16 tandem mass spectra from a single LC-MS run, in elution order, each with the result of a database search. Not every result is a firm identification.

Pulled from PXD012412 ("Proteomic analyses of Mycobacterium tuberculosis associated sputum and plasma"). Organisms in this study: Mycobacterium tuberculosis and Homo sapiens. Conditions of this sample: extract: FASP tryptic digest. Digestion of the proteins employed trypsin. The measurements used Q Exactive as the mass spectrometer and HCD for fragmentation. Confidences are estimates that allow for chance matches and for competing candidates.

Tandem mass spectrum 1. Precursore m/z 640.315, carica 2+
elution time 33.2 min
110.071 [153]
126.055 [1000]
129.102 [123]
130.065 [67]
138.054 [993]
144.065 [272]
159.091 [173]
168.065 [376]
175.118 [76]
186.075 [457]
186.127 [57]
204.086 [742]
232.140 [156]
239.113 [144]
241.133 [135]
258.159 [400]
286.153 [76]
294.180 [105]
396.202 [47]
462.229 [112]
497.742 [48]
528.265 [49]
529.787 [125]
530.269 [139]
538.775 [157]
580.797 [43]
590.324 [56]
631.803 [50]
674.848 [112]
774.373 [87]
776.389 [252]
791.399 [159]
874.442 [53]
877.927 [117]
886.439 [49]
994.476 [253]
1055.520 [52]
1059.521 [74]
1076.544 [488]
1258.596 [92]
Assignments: y1 = 175.118, y2 = 232.140, y4 = 462.229, y5 = 590.324, y7 = 994.476, y7²⁺ = 497.742, b2 = 286.153, a2 = 258.159, precursor-NH3²⁺ = 631.803, imm. W = 159.091
What it could be:
1) WVSN(+203.08)KTEGR (60%)
2) WVS(+203.08)NKTEGR (10%)
Localization is not certain.

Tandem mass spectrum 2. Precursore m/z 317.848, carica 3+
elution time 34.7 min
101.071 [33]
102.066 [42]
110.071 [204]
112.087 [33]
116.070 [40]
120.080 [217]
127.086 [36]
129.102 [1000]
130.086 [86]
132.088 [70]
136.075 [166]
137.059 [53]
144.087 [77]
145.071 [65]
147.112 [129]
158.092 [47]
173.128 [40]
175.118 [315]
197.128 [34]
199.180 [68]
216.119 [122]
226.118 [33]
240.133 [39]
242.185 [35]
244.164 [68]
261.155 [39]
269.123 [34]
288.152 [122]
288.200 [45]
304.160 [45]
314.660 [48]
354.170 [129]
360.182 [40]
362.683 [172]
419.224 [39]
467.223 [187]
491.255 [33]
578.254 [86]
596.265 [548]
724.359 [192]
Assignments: y1 = 175.118, y2 = 304.160, y3 = 467.223, y4 = 596.265, y5 = 724.359, y5²⁺ = 362.683, y6²⁺ = 419.224, y1-NH3 = 158.092, y4-H2O = 578.254, y5-NH3²⁺ = 354.170, a2 = 199.180, internal-IK = 242.185, imm. R-NH3 = 112.087, imm. Y = 136.075
What it could be:
1) IIKEYER at M+1 (99%)

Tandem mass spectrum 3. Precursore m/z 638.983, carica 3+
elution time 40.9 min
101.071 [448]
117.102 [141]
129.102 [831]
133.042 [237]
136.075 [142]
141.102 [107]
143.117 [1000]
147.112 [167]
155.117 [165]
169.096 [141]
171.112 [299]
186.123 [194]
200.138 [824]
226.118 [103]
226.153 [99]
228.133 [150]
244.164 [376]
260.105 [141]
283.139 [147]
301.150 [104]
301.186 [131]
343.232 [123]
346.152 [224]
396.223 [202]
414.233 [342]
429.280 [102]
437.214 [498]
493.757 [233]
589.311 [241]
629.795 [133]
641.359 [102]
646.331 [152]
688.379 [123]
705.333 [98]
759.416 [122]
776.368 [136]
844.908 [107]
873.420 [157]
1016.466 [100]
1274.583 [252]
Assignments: y1 = 147.112, y2 = 244.164, y4 = 429.280, y5 = 589.311, y6 = 688.379, y7 = 759.416, y11 = 1274.583, b2 = 171.112, b3 = 228.133, b6 = 641.359, y1-H2O = 129.102, y2-H2O = 226.153, a2 = 143.117, a3 = 200.138, internal-C(+57.02)GK = 346.152, internal-DK(+57.02)L = 414.233, imm. C(cam) = 133.042
What it could be:
1) AVGDK(+57.02)LPEC(+57.02)EAVC(+57.02)GKPK (45%)
2) (+57.02)-AVGDKLPEC(+57.02)EAVC(+57.02)GKPK (15%)
3) AVGD(+57.02)KLPEC(+57.02)EAVC(+57.02)GKPK (10%)
Localization is not certain.

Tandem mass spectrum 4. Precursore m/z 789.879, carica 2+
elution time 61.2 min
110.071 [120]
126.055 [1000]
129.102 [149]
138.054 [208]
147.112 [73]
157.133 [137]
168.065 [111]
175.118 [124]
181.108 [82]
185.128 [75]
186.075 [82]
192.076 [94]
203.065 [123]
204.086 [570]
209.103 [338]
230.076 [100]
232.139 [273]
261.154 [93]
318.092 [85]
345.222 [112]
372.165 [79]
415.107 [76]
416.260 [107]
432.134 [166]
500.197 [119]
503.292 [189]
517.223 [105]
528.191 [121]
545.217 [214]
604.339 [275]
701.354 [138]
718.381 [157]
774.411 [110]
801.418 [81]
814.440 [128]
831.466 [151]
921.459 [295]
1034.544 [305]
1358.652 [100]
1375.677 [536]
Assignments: y1 = 175.118, y2 = 232.139, y3 = 345.222, y4 = 416.260, y5 = 503.292, y6 = 604.339, y7 = 921.459, y8 = 1034.544, b2 = 203.065, b3 = 318.092, b4 = 432.134, b5 = 545.217, b4-NH3 = 415.107, b5-NH3 = 528.191, a5 = 517.223
What it could be:
1) SDDNLLN(+203.08)TSALGR (75%)

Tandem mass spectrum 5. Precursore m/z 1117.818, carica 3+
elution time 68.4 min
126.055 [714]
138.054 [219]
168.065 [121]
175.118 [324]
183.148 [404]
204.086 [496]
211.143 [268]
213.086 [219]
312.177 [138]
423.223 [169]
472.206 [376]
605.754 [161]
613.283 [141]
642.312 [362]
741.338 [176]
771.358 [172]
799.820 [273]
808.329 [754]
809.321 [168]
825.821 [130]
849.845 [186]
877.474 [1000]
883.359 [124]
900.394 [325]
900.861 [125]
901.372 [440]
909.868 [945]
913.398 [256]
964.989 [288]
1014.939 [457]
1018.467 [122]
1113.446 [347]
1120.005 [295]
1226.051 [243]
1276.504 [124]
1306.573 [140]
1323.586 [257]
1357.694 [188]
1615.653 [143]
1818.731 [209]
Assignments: y1 = 175.118, y2 = 312.177, y3 = 472.206, y5 = 642.312, y6 = 771.358, y7 = 900.394, y10 = 1276.504, y12²⁺ = 825.821, y14 = 1818.731, y14²⁺ = 909.868, y16²⁺ = 1014.939, y18²⁺ = 1120.005, y20²⁺ = 1226.051, b6 = 613.283, b7 = 741.338, b8 = 901.372, b10 = 1113.446, b12 = 1323.586, y14-H2O²⁺ = 900.861, b8-H2O = 883.359, internal-PL-CO = 183.148, internal-PL = 211.143, internal-PD = 213.086, internal-PDPL = 423.223
What it could be:
1) LDGPTEQC(+57.02)PDPLPLPAGN(+203.08)C(+57.02)TDEEGIC(+57.02)HR (85%)

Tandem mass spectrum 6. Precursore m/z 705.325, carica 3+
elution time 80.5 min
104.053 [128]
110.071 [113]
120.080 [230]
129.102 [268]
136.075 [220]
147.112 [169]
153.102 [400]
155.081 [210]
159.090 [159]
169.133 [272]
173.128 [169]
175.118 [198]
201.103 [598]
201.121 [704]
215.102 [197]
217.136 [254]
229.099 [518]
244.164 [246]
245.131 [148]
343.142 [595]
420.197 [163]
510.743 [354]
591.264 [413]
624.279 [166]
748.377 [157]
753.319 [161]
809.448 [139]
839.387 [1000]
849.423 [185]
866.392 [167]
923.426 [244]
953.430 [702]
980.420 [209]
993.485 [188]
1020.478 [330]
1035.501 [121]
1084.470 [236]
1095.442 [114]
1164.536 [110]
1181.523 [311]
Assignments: y1 = 147.112, y2 = 244.164, y5 = 624.279, y6 = 753.319, y8 = 923.426, y9 = 1020.478, y9²⁺ = 510.743, b9 = 980.420, y1-H2O = 129.102, imm. H = 110.071, imm. Y = 136.075
What it could be:
1) NPSGHC(+57.02)LVDLPGLEGC(+57.02)YPK at M+1 (40%)
2) N(+0.98)PSGHC(+57.02)LVDLPGLEGC(+57.02)YPK (25%)
The extra dalton could be deamidation or an isotope peak.

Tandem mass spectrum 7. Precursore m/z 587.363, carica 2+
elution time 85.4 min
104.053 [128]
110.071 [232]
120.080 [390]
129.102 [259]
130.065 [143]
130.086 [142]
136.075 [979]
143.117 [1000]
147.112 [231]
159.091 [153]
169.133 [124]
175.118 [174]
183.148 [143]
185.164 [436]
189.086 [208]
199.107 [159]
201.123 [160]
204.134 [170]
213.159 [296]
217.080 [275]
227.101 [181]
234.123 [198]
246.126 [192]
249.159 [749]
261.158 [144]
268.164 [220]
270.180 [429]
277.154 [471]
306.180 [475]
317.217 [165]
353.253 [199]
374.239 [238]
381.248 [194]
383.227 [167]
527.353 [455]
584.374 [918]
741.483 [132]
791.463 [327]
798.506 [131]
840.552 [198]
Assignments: y1 = 147.112, y3 = 317.217, y5 = 527.353, y7 = 741.483, y8 = 840.552, y1-H2O = 129.102, y1-NH3 = 130.086, a1 = 143.117, a2 = 306.180, internal-PLG = 268.164, internal-IPLG = 381.248, imm. Y = 136.075
What it could be:
1) (+57.02)-LYVTIPLGIK (25%)

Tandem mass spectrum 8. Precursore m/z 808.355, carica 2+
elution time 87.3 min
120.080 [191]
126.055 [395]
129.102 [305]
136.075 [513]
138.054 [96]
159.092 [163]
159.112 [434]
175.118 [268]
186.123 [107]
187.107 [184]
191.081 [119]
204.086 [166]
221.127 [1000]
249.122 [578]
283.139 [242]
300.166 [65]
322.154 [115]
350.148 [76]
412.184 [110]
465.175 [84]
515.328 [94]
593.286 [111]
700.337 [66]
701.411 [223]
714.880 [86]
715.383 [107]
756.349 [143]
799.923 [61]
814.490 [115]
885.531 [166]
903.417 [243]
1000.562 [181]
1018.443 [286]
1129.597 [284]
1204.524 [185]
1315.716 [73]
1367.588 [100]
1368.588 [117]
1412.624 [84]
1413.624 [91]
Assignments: y1 = 175.118, y3 = 593.286, y4 = 756.349, y5 = 903.417, y6 = 1018.443, y7 = 1204.524, y8 = 1367.588, b2 = 249.122, b3 = 412.184, a2 = 221.127, internal-YW-CO = 322.154, internal-YW = 350.148, internal-YWD = 465.175, imm. F = 120.080, imm. Y = 136.075, imm. W = 159.092, y8 isotope = 1368.588
What it could be:
1) TFYWDFYTN(+203.08)R (80%)
2) TFYWDFYT(+203.08)NR (10%)
Localization is not certain.

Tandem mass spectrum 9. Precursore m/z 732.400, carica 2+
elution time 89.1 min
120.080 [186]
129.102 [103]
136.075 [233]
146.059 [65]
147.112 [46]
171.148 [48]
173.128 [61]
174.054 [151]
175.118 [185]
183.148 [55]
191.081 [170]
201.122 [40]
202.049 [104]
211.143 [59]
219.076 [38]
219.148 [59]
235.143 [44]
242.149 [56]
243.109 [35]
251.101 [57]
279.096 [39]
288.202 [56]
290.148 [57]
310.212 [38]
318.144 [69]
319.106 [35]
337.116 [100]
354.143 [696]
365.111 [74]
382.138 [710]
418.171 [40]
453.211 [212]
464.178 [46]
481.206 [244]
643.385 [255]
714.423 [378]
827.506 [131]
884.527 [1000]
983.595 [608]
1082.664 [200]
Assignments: y1 = 175.118, y2 = 288.202, y6 = 643.385, y7 = 714.423, y8 = 827.506, y9 = 884.527, y10 = 983.595, y11 = 1082.664, b2 = 382.138, b3 = 481.206, a1 = 191.081, a2 = 354.143, a3 = 453.211, internal-GLA = 242.149, internal-AGN = 243.109, imm. Y = 136.075
What it could be:
1) W(+31.99)YVVGLAGNAILR (90%)

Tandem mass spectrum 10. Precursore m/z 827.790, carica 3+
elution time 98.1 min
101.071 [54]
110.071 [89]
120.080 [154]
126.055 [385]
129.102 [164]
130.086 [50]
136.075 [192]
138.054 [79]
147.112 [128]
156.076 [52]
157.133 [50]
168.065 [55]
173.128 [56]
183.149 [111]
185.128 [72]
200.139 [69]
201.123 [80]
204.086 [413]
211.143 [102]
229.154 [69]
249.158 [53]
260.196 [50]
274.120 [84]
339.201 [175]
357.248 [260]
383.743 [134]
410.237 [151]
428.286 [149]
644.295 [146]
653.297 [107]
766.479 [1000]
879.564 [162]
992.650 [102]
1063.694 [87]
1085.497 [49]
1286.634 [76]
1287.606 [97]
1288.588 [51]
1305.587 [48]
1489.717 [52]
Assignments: y1 = 147.112, y2 = 260.196, y3 = 357.248, y4 = 428.286, y7 = 766.479, y7²⁺ = 383.743, y8 = 879.564, y9 = 992.650, b10 = 1305.587, b10²⁺ = 653.297, b12 = 1489.717, y1-H2O = 129.102, y1-NH3 = 130.086, b10-H2O²⁺ = 644.295, a2 = 249.158, internal-AL-CO = 157.133, internal-SL-CO = 173.128, internal-IP-CO = 183.149, internal-AL = 185.128, internal-SL = 201.123, internal-IP = 211.143, internal-PLQ = 339.201, internal-PLQA = 410.237, imm. Q = 101.071, imm. H = 110.071, imm. Y = 136.075
What it could be:
1) IYSN(+203.08)HSALESLALIPLQAPLK (25%)
2) IYSNHS(+203.08)ALESLALIPLQAPLK (5%)
Localization is not certain.

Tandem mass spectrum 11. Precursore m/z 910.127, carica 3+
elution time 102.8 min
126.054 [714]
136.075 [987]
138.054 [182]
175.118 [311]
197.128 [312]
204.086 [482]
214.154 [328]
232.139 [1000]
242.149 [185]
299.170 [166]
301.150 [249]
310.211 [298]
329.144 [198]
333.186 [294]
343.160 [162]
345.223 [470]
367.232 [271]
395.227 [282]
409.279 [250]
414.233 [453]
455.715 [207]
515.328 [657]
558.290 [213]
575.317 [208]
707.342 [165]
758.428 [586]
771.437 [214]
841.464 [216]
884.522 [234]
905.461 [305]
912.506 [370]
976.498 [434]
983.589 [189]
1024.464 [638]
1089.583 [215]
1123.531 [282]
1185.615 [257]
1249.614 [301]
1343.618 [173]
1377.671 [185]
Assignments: y1 = 175.118, y2 = 232.139, y3 = 333.186, y6 = 707.342, y7 = 1024.464, y8 = 1123.531, y10 = 1343.618, b2 = 242.149, b3 = 299.170, b5 = 575.317, b7 = 771.437, b8 = 884.522, b9 = 983.589, b4-NH3 = 395.227, b5-NH3 = 558.290, a2 = 214.154, internal-PV = 197.128, internal-PVL = 310.211, internal-PVLV = 409.279, imm. Y = 136.075
What it could be:
1) QIGLYPVLVIDSSGYVN(+203.08)PNYTGR (80%)
2) QIGLYPVLVIDSSGYVNPN(+203.08)YTGR (10%)
Localization is not certain.

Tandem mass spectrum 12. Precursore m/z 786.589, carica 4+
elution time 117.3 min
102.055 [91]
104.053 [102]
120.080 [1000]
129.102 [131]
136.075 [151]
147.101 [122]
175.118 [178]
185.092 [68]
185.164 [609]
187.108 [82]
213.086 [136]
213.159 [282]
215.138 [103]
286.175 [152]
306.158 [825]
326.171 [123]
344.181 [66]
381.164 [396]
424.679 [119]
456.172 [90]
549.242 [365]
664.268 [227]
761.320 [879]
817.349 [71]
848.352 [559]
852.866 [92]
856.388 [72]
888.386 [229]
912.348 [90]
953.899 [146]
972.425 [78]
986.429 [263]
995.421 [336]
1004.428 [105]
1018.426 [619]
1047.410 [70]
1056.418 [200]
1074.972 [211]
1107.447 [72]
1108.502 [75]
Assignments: y1 = 175.118, y2 = 306.158, y4 = 549.242, y5 = 664.268, y6 = 761.320, y6²⁺ = 381.164, y7 = 848.352, y7²⁺ = 424.679, y8 = 995.421, y9 = 1108.502, y18²⁺ = 1056.418, b2 = 213.159, y15-NH3²⁺ = 912.348, y18-H2O²⁺ = 1047.410, a2 = 185.164, internal-PS = 185.092, internal-PD = 213.086, internal-TL = 215.138, internal-IET-H2O = 326.171, internal-IET = 344.181, internal-PDQD = 456.172, imm. E = 102.055, imm. M = 104.053, imm. F = 120.080, imm. Y = 136.075
What it could be:
1) VIETLLM(+15.99)DTPSSYEAAMELFSPDQDMR and a calcium ion in place of two protons (+37.947 Da), position not fixed by the fragments (40%)

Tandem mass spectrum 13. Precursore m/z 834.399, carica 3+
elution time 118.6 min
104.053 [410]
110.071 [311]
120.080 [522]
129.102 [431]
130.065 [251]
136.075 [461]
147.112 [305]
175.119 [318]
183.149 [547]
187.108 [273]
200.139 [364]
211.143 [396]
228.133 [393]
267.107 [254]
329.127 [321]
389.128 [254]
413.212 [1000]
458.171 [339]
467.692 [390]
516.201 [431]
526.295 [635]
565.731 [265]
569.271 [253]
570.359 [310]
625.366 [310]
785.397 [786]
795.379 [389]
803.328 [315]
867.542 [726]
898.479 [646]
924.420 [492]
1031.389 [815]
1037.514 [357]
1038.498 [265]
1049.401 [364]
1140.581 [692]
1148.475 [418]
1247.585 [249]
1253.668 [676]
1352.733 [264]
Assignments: none
What it could be: unidentified

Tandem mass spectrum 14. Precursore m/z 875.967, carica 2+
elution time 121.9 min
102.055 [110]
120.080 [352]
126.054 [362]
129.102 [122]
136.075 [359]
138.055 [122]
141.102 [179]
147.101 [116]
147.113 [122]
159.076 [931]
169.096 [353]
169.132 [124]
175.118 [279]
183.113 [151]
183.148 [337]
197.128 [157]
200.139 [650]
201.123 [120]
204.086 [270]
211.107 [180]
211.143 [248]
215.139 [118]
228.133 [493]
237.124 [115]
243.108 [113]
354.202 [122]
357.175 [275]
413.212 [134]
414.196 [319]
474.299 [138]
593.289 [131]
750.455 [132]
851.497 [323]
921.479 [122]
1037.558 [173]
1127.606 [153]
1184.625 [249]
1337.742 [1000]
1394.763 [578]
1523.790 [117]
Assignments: y1 = 175.118, y4 = 474.299, y6 = 750.455, y7 = 851.497, y8 = 1037.558, y9 = 1184.625, y11 = 1394.763, b2 = 228.133, b3 = 357.175, b2-NH3 = 211.107, a2 = 200.139, internal-LS-H2O = 183.113, internal-PL-CO = 183.148, internal-LS = 201.123, internal-PL = 211.143, imm. E = 102.055, imm. F = 120.080, imm. Y = 136.075
What it could be:
1) NLEPLFE(+57.02)TYLSVLR (75%)

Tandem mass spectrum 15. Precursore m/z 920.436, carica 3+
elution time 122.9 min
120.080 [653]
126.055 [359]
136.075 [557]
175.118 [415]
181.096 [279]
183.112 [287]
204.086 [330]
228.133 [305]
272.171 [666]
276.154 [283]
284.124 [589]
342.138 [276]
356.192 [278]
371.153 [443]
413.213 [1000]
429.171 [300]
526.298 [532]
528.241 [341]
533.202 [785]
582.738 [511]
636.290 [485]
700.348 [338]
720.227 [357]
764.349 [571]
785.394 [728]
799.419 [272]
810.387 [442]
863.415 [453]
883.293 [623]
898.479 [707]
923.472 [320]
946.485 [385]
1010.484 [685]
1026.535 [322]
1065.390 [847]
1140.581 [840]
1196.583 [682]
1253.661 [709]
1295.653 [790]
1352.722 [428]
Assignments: y1 = 175.118, y4 = 636.290, y5 = 764.349, y6 = 863.415, y7 = 1010.484, y5-CH4SO = 700.348, y6-CH4SO = 799.419, y7-CH4SO = 946.485, b4-H2O = 371.153, imm. F = 120.080
What it could be:
1) ESATITC(+57.02)LVTGFSPADVFVQWM(+15.99)QR (30%)
2) ESATITC(+57.02)LVTGFSPADVFVQW(+15.99)MQR (5%)
Localization is not certain.

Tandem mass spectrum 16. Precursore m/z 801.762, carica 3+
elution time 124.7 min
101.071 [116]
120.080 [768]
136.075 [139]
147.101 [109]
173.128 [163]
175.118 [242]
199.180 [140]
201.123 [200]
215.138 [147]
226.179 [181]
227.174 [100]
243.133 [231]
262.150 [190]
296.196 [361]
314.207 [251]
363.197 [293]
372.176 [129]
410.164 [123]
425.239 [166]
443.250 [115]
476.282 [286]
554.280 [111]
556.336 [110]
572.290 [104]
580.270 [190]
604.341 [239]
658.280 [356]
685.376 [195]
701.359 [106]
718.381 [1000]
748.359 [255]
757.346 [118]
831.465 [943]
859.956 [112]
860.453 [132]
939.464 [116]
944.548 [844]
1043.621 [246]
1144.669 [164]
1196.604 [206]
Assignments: y1 = 175.118, y2 = 262.150, y3 = 363.197, y4 = 476.282, y5 = 604.341, y6 = 718.381, y7 = 831.465, y8 = 944.548, y9 = 1043.621, y10 = 1144.669, y16²⁺ = 859.956, b2 = 201.123, b3 = 314.207, b5 = 556.336, b6 = 685.376, y6-NH3 = 701.359, b3-H2O = 296.196, a2 = 173.128, internal-LL-CO = 199.180, internal-LT = 215.138, internal-LL = 227.174, internal-LE = 243.133, internal-LEE = 372.176, internal-SLLE = 443.250, imm. Q = 101.071, imm. F = 120.080, y16²⁺ isotope = 860.453
What it could be:
1) LSLLEEPGN(+0.98)GTFTVILNQLTSR (90%)